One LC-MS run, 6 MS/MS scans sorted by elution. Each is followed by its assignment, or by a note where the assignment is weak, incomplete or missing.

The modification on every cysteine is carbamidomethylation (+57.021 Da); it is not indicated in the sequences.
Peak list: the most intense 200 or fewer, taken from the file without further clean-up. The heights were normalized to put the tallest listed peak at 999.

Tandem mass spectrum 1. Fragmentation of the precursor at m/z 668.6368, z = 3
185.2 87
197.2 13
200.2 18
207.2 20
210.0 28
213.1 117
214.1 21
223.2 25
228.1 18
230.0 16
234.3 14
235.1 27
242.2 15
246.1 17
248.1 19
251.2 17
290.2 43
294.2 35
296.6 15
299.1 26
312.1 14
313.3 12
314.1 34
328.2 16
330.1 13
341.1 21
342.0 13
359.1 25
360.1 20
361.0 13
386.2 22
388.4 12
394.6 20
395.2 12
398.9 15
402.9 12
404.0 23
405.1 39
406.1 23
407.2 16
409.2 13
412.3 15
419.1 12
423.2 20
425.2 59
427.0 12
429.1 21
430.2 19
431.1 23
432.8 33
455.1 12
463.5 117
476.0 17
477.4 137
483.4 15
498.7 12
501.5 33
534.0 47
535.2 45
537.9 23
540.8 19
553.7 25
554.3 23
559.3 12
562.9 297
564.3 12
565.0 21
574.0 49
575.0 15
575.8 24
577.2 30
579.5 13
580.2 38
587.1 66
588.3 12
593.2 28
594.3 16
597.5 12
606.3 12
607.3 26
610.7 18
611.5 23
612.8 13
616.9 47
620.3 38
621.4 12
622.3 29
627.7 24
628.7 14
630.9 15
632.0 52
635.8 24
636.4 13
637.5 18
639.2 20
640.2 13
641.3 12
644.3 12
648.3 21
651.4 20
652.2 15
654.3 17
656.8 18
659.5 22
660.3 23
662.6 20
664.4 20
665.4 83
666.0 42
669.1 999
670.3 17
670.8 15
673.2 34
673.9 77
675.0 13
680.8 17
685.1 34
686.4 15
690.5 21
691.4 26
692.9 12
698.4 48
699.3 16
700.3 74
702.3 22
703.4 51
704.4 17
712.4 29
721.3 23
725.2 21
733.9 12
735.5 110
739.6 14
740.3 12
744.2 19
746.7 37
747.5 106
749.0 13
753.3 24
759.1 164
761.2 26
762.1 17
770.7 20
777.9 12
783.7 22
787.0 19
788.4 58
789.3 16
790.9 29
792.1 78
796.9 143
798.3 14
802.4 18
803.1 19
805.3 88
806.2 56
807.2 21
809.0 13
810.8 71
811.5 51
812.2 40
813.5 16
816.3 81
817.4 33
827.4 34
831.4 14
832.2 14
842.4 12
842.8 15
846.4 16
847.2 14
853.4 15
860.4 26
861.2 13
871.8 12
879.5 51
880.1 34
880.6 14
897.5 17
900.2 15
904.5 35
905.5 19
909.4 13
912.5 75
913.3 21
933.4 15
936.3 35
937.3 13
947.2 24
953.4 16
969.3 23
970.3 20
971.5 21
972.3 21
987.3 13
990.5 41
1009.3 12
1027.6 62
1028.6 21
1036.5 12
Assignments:
294.2,y(2) +FK
622.3,y(5) +QTV
735.5,y(6) +L
534.0,y(9)^2 +ESD
880.1,y(16)^2
936.3,b(9)
805.3,b(15)^2
937.3,b(9) isotope
Possible peptides:
  NEPCSSSSSESDLQTVFK as its M+2 isotope | tentative, 40%
Precursor neutral mass: 2002.889 Da (M+2 peak)

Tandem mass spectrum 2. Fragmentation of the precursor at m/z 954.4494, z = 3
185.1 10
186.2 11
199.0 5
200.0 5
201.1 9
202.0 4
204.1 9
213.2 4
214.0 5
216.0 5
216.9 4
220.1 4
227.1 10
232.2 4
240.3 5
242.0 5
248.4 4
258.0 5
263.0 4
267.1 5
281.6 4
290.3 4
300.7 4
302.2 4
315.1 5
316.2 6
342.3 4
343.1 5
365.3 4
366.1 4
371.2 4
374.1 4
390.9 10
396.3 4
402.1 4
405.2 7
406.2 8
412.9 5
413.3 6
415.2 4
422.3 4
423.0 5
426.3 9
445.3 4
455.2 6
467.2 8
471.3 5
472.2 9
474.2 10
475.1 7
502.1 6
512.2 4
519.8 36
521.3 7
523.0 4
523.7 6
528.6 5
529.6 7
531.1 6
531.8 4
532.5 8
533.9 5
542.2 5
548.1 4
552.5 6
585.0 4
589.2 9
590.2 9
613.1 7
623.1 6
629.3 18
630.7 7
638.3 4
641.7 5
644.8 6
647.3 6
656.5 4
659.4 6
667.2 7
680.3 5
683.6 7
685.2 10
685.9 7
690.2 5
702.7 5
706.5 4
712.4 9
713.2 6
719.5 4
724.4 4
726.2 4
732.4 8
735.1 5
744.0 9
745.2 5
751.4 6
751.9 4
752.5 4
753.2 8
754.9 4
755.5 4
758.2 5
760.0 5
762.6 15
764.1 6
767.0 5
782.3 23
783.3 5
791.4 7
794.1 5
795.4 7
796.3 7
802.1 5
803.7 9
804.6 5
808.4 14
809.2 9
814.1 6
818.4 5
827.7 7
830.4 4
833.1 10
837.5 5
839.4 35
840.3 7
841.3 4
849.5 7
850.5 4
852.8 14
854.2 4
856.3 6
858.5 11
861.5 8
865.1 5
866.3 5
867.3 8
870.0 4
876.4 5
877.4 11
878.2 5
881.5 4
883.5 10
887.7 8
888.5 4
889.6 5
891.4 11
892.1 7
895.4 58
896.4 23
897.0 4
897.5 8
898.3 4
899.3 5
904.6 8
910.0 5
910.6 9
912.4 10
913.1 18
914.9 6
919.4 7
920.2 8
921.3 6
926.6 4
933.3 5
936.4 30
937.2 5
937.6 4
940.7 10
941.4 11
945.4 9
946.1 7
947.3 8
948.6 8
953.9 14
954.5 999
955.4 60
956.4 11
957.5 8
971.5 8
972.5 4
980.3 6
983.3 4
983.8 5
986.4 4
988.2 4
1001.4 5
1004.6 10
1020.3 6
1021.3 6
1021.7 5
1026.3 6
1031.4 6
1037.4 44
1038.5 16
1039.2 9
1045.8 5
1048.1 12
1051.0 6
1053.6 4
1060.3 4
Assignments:
796.3,y(6)
883.5,y(7) +S
1037.4,y(9) +PG
891.4,y(16)^2
267.1,b(2) +HE
467.2,b(4) +TV
782.3,b(7) +SEV
895.4,b(8) +L
783.3,b(7) isotope
896.4,b(8) isotope
1038.5,y(9) isotope
Possible peptides:
  HETVSEVLPSACNVTQAPGSYIEDEK as its M+1 isotope | fairly confident, 95%
Molecular formula: C121H190N32O46S
Bonds covered: 8 of 25
Precursor neutral mass: 2860.326 Da (M+1 peak)

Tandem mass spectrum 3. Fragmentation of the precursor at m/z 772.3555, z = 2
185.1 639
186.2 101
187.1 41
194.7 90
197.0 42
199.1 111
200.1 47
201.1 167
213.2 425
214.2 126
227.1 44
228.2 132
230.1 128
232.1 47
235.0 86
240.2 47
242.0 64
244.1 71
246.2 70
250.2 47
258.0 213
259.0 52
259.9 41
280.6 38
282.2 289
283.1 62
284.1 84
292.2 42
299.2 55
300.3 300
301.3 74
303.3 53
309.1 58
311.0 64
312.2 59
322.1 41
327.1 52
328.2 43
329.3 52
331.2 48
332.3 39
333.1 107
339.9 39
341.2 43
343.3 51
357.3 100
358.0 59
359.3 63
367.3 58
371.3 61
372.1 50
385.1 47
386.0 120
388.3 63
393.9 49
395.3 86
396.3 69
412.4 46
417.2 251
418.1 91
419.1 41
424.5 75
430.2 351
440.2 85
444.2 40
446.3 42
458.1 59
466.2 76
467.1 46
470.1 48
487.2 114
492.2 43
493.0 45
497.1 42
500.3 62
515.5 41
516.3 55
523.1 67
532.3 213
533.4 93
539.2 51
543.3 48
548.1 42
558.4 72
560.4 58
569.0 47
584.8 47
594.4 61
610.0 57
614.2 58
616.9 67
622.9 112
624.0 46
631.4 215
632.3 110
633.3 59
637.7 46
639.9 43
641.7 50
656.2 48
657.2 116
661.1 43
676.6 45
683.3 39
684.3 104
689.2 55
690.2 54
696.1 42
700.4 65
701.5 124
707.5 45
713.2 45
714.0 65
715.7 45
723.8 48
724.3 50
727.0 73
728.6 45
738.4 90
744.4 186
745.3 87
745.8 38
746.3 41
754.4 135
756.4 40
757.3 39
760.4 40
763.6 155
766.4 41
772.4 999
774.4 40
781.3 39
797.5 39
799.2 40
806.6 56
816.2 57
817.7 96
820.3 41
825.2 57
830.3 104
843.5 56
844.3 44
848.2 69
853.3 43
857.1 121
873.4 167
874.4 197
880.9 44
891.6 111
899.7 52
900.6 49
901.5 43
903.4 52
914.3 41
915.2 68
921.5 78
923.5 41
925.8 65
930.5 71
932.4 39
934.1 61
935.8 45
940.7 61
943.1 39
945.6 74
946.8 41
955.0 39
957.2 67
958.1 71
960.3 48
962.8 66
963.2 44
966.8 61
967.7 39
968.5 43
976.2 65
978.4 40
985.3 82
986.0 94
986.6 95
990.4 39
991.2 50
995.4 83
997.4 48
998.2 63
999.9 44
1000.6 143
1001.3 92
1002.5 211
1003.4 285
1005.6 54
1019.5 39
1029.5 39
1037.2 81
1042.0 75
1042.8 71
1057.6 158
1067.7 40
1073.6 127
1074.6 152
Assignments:
333.1,y(2) +WK
430.2,y(3) +P
543.3,y(4) +L
614.2,y(5) +A
701.5,y(6) +S
903.4,y(8) +MA
1000.6,y(9) +P
1057.6,y(10) +G
258.0,b(2) +PC
487.2,b(4) +ND
930.5,b(9)
1001.3,b(10) +A
470.1,b(4)-NH3
230.1,a(2)
516.3,a(5)
754.4,b(7)-H2O or y(7)-H2O
763.6,parent-H2O^2
Possible peptides:
  PCNDGPMASALPWK | tentative, 60%
Precursor neutral mass: 1542.696 Da

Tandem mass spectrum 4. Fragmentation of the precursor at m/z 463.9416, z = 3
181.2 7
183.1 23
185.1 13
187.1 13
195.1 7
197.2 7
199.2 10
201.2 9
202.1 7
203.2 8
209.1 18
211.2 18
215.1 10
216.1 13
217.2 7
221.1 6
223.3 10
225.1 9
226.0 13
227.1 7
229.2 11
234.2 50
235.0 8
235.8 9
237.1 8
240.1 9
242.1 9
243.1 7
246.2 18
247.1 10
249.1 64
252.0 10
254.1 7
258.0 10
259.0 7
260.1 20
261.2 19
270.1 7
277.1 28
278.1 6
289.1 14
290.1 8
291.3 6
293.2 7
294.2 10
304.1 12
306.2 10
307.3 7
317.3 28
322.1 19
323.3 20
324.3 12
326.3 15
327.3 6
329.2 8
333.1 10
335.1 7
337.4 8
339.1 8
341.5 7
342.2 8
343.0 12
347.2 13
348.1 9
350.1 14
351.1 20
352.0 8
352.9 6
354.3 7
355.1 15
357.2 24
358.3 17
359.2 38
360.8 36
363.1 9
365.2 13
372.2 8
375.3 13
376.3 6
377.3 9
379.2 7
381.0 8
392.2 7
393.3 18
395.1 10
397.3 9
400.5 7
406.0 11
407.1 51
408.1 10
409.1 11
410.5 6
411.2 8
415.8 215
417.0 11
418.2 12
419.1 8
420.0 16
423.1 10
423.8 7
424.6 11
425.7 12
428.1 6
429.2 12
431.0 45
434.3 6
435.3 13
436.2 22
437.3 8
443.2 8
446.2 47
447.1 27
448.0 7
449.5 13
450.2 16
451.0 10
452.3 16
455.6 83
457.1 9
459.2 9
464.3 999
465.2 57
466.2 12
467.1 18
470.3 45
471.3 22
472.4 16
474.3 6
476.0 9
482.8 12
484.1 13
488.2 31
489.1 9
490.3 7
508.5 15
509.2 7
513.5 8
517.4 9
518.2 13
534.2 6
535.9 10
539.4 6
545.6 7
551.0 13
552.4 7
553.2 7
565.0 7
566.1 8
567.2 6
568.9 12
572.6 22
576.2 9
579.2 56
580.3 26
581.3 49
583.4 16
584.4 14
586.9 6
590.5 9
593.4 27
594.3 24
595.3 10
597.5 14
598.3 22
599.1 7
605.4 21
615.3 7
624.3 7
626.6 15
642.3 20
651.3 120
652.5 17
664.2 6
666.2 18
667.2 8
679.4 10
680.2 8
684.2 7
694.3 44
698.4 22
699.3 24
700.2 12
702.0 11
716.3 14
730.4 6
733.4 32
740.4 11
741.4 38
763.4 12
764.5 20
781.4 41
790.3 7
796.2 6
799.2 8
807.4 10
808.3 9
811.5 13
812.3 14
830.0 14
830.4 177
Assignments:
260.1,y(2) +LK
470.3,y(4) +PI
698.4,y(6) +DL
209.1,b(2) +HA
322.1,b(3) +I
393.3,b(4) +A
579.2,b(6) +GE
580.3,b(6) isotope
Possible peptides:
  HAIAGELDLPILK | fairly confident, 90%
Molecular formula: C64H108N16O18
Mass error: +0.2 ppm
Bonds covered: 7 of 12
Species: Mus musculus
Precursor neutral mass: 1388.803 Da
Termini: one end was not made by the enzyme

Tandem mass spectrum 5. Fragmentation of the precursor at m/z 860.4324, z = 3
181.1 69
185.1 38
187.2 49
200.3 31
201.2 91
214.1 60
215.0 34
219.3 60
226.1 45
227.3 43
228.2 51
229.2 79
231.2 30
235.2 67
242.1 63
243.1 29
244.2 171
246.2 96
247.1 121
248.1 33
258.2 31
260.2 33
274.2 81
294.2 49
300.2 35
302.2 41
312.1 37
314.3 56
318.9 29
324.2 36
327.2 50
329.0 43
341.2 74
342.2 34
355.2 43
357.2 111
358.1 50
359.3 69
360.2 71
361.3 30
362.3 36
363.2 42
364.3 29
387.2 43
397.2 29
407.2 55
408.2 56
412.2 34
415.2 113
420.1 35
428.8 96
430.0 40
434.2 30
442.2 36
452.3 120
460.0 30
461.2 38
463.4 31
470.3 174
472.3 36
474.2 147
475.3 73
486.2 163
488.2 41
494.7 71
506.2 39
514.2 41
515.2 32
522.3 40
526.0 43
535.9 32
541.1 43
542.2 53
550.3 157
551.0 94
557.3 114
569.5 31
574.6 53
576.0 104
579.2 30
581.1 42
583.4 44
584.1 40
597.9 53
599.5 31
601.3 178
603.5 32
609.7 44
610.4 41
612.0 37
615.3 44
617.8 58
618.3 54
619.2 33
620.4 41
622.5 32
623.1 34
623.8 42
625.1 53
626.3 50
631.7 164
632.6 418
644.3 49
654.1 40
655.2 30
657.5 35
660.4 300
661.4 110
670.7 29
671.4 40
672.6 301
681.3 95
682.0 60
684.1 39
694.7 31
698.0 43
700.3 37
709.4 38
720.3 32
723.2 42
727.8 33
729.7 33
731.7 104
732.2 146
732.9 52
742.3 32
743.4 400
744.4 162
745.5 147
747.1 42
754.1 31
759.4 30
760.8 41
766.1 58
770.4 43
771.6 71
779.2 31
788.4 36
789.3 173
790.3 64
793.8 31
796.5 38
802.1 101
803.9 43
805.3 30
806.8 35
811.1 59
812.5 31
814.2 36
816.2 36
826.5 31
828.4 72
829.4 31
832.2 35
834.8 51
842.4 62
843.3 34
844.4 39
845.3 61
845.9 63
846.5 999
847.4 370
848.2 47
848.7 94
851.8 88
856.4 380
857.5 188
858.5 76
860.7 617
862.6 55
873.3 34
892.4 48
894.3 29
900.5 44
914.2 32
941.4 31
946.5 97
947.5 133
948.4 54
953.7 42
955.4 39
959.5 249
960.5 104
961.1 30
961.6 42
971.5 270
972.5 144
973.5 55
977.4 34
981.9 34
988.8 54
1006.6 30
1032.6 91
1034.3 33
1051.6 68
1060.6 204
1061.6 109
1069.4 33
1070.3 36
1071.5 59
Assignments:
246.2,y(2) +VK
359.3,y(3) +L
474.2,y(4) +D
660.4,y(6) +GE
789.3,y(7) +E
846.5,y(8) +G
959.5,y(9) +I
1060.6,y(10) +T
357.2,b(3) +RAE
470.3,b(4) +I
557.3,b(5) +S
743.4,b(7) +N[Deamidated]A
856.4,b(8) +I
428.8,b(8)^2
971.5,b(9) +D
550.3,b(10)^2 +Q
681.3,b(12)^2 +YV
452.3,b(4)-H2O
672.6,b(12)-H2O^2
802.1,b(15)-H2O^2
661.4,y(6) isotope
744.4,b(7) isotope
790.3,y(7) isotope
847.4,y(8) isotope
857.5,b(8) isotope
972.5,b(9) isotope
1061.6,y(10) isotope
Possible peptides:
  RAEISN[Deamidated]AIDQYVTGTIGEGEDLVK | confident, 98%
Molecular formula: C110H179N29O42
Mass error: -0.3 ppm
Bonds covered: 16 of 23
Species: Mus musculus
Precursor neutral mass: 2578.275 Da

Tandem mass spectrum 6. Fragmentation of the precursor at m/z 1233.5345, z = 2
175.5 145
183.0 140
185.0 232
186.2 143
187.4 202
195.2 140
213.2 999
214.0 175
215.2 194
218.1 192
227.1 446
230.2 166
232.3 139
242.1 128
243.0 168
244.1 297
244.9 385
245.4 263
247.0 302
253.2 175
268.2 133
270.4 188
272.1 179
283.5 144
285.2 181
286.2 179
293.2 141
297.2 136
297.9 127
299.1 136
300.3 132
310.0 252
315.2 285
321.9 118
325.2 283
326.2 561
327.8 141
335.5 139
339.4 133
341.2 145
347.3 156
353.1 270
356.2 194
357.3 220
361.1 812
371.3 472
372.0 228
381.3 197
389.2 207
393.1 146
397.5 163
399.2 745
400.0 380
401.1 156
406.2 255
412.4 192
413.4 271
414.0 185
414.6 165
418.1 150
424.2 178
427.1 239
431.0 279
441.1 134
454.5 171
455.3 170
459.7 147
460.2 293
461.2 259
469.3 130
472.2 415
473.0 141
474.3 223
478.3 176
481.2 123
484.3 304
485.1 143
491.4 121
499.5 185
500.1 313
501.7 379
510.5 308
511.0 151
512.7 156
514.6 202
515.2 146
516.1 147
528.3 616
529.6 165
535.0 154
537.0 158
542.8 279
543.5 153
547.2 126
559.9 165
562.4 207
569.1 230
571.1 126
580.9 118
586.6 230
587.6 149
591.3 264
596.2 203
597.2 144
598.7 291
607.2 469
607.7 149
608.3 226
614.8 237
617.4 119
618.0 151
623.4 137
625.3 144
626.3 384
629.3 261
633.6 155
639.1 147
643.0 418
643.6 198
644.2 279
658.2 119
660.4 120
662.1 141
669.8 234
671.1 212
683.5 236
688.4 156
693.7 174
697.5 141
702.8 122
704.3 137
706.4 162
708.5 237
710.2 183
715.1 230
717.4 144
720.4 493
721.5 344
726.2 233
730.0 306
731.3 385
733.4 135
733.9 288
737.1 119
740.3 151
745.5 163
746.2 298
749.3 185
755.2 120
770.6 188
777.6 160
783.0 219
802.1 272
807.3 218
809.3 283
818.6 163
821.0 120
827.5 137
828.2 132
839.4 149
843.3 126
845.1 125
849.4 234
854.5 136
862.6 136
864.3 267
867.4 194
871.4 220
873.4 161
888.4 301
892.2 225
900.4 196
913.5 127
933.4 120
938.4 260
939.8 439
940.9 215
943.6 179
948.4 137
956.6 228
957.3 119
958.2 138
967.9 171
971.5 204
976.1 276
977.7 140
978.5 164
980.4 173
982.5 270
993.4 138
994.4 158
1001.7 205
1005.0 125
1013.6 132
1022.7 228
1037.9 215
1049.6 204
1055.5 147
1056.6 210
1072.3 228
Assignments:
361.1,y(3) +GER
460.2,y(4) +V
607.2,y(5) +F
720.4,y(6) +L
849.4,y(7) +E
978.5,y(8) +E
244.9,b(2) +DE
643.0,b(5) +PDW
Possible peptides:
  DEPDWEDSPEVSTEELFVGER as its M+1 isotope | fairly confident, 85%
Molecular formula: C106H153N25O43
Bonds covered: 8 of 20
Species: Mus musculus
Precursor neutral mass: 2465.054 Da (M+1 peak)

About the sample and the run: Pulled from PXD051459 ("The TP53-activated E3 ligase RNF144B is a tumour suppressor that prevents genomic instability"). Source species: Mus musculus. Conditions of this sample: material: oncogene-expressing (E1A, HRas G12V) mouse embryonic fibroblasts; genotype: Rnf144b knockdown (shRNA); medium: DMEM with 10% FBS. Digestion enzyme: trypsin. Run on Orbitrap Eclipse, fragmented with HCD. Fragments were measured at unit resolution, so match them within 0.5 m/z.